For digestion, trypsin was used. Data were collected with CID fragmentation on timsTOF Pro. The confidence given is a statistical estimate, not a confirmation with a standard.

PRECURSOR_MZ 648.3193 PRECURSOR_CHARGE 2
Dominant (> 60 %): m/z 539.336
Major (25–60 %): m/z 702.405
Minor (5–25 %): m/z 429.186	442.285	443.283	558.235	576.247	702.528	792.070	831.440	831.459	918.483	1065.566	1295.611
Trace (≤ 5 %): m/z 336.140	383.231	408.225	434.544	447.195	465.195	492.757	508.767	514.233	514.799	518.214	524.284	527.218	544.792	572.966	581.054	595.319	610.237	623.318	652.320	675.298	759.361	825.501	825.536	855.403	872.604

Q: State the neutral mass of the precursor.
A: The neutral mass is 1294.624 Da, from (m/z − 1.00728) × 2.

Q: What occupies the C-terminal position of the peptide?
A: That is arginine (R).

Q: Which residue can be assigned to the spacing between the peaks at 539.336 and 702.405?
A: The residue mass of tyrosine (Y) is 163.063, which matches the gap of 163.069.

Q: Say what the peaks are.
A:
y4: 442.285
b4-H2O: 447.195
b4: 465.195
y9-H2O 2+: 524.284
int. FSEY: 527.218
y5: 539.336
b5-H2O: 576.247
y6: 702.405
y7: 831.440
y8: 918.483
y9: 1065.566

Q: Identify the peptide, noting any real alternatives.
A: ETFSEYPPLGR
ID confidence: 99%

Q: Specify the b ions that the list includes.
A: b4.

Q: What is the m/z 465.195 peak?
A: The peak at m/z 465.195 is the ion b4, which here means the first 4 residues (ETFS), charge 1+.

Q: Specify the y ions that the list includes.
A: y4, y5, y6, y7, y8 and y9.